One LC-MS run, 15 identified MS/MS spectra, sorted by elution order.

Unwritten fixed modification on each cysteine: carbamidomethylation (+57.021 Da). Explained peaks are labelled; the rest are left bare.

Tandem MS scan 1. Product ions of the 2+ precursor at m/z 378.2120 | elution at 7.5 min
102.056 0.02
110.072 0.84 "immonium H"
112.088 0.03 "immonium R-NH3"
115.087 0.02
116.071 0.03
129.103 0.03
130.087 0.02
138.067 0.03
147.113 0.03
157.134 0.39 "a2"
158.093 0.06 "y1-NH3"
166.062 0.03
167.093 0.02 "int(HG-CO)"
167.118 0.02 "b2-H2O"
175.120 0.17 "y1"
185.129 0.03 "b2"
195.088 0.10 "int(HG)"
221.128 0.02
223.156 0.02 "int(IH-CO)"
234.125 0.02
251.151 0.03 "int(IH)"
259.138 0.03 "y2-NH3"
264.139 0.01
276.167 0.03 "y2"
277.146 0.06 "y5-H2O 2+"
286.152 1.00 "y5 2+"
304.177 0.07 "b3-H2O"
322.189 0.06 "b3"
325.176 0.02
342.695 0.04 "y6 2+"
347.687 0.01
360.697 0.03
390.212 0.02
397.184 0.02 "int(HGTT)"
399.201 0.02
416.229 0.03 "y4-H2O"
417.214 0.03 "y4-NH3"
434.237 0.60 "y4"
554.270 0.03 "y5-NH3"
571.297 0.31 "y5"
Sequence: AIHGTTR - very likely, 95%

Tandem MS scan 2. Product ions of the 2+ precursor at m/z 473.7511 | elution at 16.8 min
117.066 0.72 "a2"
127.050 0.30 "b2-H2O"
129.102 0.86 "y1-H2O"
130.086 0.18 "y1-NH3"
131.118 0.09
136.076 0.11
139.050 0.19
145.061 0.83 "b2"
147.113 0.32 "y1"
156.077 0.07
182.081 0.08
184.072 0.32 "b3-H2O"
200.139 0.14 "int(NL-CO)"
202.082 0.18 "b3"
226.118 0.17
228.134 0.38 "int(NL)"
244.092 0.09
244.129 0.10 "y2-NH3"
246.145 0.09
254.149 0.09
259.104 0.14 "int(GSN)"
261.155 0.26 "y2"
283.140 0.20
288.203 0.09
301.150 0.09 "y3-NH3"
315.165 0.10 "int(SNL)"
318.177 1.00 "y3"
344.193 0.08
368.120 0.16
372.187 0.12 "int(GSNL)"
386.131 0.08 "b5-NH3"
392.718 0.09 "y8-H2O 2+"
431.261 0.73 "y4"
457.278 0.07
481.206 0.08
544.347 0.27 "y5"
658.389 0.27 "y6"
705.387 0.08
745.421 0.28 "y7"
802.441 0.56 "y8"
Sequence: GSGSNLLGNK - near certain, 99%

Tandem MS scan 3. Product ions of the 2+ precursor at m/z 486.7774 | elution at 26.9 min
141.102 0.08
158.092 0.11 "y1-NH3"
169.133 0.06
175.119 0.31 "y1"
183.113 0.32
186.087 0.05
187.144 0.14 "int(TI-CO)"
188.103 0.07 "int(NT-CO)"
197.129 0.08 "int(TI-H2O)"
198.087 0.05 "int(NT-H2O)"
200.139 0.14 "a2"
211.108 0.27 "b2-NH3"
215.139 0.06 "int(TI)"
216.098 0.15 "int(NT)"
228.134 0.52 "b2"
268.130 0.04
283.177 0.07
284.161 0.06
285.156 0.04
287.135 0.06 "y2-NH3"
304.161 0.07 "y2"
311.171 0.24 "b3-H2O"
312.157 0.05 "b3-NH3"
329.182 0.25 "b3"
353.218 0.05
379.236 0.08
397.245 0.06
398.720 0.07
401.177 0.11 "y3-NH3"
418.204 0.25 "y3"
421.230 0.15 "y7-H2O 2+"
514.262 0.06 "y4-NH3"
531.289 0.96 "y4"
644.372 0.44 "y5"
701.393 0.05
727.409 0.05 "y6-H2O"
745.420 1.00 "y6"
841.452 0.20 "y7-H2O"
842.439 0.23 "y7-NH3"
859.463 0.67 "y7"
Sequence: INTILNER - near certain, 99%

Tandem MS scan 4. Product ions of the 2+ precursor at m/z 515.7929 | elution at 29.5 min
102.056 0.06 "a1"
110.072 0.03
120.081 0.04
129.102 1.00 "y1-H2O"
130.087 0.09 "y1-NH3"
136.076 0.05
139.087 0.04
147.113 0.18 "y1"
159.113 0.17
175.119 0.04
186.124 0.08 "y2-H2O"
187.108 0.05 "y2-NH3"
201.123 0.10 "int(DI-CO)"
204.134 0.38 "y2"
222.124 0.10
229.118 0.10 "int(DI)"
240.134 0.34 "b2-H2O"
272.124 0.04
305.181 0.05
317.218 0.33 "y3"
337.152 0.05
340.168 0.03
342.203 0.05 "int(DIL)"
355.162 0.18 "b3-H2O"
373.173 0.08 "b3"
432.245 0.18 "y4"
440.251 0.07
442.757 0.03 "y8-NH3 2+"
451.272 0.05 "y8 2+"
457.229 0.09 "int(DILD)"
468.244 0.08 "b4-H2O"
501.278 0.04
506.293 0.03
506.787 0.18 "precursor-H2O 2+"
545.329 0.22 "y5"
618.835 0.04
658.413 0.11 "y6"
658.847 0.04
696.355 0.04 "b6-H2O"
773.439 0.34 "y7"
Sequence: EKDILDLGK - near certain, 99%

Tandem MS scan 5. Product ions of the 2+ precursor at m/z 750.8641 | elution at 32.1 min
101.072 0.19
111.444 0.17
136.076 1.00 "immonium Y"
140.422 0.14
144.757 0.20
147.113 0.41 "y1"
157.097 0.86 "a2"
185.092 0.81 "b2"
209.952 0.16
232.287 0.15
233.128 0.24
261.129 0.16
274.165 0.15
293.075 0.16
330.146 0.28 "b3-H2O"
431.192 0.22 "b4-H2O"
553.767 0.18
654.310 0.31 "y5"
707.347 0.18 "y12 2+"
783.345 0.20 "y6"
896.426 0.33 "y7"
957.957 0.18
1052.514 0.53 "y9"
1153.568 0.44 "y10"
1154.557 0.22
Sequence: SPYTGVIETYNEK - near certain, 99%

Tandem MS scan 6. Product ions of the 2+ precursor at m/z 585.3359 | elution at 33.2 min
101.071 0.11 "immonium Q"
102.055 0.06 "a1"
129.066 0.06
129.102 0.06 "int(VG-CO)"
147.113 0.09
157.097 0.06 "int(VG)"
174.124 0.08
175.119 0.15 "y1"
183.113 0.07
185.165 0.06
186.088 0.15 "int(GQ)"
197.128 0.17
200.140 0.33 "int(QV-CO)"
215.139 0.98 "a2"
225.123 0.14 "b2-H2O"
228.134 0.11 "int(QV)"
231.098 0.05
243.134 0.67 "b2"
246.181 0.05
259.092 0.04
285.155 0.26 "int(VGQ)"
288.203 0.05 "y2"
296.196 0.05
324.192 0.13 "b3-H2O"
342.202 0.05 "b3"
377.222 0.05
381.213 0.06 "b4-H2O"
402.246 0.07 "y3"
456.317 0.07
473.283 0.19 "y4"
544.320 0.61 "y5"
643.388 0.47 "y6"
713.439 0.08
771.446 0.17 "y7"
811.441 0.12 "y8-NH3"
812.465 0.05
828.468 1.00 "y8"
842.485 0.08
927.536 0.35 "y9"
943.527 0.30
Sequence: ELVGQVAANIR - near certain, 99%

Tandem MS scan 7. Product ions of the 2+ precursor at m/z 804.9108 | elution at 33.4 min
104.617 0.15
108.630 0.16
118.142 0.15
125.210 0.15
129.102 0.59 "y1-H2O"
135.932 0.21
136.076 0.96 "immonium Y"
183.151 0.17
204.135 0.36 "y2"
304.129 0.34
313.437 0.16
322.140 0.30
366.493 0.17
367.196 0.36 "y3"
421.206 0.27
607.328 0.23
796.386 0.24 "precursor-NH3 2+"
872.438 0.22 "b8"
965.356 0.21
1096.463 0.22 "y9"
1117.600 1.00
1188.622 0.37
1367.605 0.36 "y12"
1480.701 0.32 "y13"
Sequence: KLGLTEDDIEQYGK - very likely, 90%

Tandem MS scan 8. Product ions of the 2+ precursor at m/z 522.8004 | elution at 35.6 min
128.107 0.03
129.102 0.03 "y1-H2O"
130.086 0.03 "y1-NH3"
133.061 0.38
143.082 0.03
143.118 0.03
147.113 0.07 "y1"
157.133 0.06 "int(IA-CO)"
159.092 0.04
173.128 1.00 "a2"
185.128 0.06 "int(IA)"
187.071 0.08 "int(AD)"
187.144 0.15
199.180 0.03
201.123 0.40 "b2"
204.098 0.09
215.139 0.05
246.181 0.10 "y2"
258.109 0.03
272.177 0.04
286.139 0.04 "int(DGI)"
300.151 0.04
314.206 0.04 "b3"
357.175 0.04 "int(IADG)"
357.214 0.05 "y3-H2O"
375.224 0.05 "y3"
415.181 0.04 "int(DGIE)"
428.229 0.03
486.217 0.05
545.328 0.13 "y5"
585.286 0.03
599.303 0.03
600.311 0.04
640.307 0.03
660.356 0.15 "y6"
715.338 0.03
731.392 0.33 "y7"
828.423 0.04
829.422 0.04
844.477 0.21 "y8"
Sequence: SLIADGIEVK - near certain, 99%

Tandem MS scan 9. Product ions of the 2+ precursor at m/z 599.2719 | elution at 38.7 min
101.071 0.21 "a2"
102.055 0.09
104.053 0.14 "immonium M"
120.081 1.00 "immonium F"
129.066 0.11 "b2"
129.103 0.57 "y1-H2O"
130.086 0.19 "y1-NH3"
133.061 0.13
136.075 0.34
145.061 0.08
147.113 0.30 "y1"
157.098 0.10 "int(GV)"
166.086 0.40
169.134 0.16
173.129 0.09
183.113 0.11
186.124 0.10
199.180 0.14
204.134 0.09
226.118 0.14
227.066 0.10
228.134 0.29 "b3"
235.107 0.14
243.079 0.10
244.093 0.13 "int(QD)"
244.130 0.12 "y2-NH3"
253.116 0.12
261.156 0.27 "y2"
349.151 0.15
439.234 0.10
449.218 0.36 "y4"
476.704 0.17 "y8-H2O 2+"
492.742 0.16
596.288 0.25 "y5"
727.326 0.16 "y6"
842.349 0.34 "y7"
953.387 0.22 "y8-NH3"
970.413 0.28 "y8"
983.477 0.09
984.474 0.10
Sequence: AGVQDMFGMNK - near certain, 99%

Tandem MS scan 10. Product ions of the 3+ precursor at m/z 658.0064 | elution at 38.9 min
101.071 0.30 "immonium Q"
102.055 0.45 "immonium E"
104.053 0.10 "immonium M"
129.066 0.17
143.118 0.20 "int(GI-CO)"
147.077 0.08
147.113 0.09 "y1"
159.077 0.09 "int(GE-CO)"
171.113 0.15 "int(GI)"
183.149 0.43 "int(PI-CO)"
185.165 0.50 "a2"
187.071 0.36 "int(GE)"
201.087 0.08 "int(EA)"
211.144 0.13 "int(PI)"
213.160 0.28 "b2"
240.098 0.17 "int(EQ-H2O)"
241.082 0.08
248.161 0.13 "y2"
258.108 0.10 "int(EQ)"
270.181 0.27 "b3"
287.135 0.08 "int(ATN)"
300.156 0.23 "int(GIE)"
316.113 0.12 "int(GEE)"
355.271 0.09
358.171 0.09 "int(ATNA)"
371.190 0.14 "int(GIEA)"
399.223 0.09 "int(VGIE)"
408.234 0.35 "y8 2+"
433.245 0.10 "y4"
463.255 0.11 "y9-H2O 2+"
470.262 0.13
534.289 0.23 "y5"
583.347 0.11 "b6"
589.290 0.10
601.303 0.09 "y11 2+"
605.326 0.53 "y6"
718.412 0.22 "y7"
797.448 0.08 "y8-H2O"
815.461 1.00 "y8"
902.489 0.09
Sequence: IVGIEAMGEEQPIATNATK - near certain, 99%

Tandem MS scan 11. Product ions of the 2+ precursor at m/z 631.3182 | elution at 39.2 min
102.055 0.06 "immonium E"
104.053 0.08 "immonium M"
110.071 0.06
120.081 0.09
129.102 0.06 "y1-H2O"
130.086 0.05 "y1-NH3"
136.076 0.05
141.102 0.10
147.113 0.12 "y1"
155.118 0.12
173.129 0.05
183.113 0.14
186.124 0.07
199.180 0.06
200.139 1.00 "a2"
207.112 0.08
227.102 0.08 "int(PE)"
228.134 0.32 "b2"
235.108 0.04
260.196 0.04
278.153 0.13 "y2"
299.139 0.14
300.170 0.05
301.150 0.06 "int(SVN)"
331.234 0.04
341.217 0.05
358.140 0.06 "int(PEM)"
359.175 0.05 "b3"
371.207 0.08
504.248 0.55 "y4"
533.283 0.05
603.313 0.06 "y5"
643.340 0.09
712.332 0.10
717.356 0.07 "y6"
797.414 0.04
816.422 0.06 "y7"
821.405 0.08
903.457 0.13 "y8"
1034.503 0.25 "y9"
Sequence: NIMSVNVPEMK - near certain, 99%

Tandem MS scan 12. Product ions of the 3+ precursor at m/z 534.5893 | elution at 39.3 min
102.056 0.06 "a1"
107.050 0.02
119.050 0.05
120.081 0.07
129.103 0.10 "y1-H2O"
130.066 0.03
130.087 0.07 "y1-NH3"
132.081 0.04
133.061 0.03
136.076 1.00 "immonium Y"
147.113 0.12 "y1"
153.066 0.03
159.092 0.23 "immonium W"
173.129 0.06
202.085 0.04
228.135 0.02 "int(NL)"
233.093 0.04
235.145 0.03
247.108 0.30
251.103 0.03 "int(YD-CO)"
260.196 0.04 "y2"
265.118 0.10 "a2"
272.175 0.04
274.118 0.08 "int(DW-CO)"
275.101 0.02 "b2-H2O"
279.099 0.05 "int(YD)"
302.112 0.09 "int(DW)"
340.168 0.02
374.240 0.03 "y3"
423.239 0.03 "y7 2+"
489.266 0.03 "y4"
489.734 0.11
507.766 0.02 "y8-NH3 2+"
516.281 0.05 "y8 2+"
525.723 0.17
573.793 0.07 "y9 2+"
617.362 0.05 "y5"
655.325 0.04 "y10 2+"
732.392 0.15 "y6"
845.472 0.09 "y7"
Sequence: EYYDWIDKDNLK - near certain, 99%

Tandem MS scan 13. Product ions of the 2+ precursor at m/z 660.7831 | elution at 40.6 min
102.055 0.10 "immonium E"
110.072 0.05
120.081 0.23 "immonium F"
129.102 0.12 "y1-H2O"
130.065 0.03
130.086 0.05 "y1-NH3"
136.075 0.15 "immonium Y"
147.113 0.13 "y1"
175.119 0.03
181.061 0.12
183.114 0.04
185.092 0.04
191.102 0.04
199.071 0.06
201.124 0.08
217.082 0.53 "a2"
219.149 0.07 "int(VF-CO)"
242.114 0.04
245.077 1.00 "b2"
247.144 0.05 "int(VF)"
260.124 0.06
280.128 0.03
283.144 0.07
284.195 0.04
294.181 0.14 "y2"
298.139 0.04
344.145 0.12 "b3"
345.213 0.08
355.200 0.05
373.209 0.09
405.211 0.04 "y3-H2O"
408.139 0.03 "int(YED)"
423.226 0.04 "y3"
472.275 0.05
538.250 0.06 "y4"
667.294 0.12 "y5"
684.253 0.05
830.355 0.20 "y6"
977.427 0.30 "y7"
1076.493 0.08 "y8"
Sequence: DEVFYEDEFK - near certain, 99%

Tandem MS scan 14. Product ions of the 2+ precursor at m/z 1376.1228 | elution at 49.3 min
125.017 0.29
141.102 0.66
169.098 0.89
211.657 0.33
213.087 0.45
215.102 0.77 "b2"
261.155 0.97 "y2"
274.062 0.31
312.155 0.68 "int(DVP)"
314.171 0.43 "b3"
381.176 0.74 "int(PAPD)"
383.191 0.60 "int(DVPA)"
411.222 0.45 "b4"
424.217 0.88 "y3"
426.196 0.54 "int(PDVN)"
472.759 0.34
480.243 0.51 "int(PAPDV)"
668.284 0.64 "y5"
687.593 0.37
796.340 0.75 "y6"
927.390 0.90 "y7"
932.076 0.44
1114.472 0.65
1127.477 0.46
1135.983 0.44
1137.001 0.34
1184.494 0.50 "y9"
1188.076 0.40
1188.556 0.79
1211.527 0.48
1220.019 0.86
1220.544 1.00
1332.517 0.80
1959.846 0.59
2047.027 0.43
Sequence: VDVPAPDVNTNGQIM(+15.99)AWMQDEYNK - very likely, 90%

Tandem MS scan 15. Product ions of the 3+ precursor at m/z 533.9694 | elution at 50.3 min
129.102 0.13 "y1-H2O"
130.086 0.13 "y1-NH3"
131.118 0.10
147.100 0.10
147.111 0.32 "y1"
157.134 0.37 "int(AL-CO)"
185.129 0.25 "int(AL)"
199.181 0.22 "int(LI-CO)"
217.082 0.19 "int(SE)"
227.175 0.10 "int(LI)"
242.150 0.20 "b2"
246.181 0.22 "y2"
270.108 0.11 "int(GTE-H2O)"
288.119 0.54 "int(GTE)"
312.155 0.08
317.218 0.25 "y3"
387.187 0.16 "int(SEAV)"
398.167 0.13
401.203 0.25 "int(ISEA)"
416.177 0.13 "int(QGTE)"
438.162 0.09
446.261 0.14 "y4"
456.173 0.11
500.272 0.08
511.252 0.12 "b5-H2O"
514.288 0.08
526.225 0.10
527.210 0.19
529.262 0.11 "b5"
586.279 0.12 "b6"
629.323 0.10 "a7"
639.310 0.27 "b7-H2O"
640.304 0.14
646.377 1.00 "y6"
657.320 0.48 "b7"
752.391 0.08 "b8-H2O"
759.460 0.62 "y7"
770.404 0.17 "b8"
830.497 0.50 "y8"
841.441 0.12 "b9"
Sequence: IQGTEGALALISEAVK - near certain, 99%

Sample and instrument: Proteolysis: trypsin. The mass spectrometer used was Q Exactive HF, with HCD as the fragmentation method.